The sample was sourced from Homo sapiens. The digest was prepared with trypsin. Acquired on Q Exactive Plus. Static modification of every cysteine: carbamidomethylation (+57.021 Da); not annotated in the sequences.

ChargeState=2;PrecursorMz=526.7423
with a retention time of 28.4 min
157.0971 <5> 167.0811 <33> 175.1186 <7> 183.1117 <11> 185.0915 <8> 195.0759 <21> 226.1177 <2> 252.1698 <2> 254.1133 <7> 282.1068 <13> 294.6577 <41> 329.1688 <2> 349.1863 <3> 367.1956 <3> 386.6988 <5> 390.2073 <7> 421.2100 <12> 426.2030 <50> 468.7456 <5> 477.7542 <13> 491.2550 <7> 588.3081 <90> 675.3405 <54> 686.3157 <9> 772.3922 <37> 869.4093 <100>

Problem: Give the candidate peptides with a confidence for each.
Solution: LS(ph)PSPTSQR
Confidence: confident, 99%

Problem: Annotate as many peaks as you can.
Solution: 157.0971 [internal PS-CO]; 167.0811 [internal PS-H2O]; 175.1186 [y(1)]; 183.1117 [b(2)-H3PO4]; 185.0915 [internal PS]; 294.6577 [y(5)++]; 329.1688 [y(6)-H2O++]; 367.1956 [b(4)-H3PO4]; 386.6988 [y(7)++]; 390.2073 [y(3)]; 421.2100 [y(8)-H3PO4++]; 477.7542 [prec-H3PO4++]; 491.2550 [y(4)]; 588.3081 [y(5)]; 675.3405 [y(6)]; 772.3922 [y(7)]

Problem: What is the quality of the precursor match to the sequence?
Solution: Error +0.1 ppm vs. calculated m/z 526.7422.

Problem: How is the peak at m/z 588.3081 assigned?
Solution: Assignment for m/z 588.3081: y(5), i.e. the last 5 residues (PTSQR), charge 1+.

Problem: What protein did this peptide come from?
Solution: Prelamin-A/C (LMNA, P02545), residues 389 to 397.

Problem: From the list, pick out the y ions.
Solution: y1, y3, y4, y5, y6 and y7.